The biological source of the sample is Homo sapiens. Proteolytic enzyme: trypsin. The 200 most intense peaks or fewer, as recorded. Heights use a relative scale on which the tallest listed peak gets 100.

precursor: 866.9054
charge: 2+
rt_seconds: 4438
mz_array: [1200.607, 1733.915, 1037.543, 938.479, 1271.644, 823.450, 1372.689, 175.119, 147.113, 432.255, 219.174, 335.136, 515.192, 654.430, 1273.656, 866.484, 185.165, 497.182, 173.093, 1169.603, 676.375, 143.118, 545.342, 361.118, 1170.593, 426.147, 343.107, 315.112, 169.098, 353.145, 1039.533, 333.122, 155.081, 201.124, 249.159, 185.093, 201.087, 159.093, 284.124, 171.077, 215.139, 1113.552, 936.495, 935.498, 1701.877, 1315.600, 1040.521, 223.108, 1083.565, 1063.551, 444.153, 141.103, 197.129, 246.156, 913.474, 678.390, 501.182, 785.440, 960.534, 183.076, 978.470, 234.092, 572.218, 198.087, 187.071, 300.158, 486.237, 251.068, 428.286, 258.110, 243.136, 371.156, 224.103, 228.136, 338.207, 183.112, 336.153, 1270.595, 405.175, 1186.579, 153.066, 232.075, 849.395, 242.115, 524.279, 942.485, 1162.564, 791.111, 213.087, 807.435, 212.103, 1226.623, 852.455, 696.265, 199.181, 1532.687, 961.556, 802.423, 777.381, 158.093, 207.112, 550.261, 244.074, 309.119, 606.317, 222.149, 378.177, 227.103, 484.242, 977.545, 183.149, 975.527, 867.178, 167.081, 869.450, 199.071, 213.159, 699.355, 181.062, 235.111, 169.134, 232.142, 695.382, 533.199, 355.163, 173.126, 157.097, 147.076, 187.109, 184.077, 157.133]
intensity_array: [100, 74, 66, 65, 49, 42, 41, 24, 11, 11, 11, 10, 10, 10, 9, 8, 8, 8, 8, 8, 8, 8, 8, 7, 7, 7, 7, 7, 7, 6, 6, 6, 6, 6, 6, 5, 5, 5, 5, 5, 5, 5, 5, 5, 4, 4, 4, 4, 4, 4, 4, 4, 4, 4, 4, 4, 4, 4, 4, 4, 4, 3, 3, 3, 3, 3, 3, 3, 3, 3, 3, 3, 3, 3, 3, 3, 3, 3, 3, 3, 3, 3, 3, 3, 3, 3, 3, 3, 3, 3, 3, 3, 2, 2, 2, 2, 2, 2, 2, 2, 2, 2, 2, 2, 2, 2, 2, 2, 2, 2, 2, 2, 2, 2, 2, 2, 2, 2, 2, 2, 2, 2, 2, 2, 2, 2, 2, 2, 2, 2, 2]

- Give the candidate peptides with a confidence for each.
  EAC[+57.0215]TAYVDFMISVAR, probability 99%

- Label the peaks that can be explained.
  175.119 = y1 +R; 246.156 = y2 +A; 432.255 = y4 +SV; 545.342 = y5 +I; 676.375 = y6 +M; 823.450 = y7 +F; 938.479 = y8 +D; 1037.543 = y9 +V; 1200.607 = y10 +Y; 1271.644 = y11 +A; 1372.689 = y12 +T; 201.087 = b2 +EA; 361.118 = b3 +C[+57.0215]; 533.199 = b5 +TA; 696.265 = b6 +Y; 158.093 = y1-NH3; 183.076 = b2-H2O; 343.107 = b3-H2O; 444.153 = b4-H2O; 515.192 = b5-H2O; 173.093 = a2; 333.122 = a3; 169.098 = internal SV-H2O; 173.126 = internal IS-CO; 183.112 = internal IS-H2O; 187.109 = internal SV; 201.124 = internal IS; 232.075 = internal AC[+57.0215]; 336.153 = internal TAY

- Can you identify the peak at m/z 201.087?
  m/z 201.087 is labelled b2, which refers to the first 2 residues (EA), charge 1+.

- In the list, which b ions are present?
  b2, b3, b5 and b6.